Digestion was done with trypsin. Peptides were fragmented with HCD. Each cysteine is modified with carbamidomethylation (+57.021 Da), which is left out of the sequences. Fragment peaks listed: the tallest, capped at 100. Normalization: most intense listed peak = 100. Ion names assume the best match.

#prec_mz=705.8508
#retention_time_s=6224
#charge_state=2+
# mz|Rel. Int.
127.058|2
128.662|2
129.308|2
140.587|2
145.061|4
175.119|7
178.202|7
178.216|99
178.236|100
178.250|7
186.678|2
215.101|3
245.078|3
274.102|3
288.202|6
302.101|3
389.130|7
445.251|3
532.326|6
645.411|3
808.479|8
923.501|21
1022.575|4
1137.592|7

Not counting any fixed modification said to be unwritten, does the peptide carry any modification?
None to report.

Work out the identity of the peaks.
175.12,y1+
288.20,y2+
532.33,y4+
645.41,y5+
808.48,y6+
923.50,y7+
1022.58,y8+
1137.59,y9+
145.06,b2+
274.10,b3+
389.13,b4+
302.10,internal GED

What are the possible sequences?
SGEDVDYIMLIR (0.99)

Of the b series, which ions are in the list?
b2, b3 and b4.

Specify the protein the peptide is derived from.
Protein CDC73 homolog (CDC73, Q9LJ87), residues 149 to 160; it is shared, with other genes numbering 1.

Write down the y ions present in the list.
y1, y2, y4, y5, y6, y7, y8 and y9.

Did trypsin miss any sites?
Missed cleavages: none.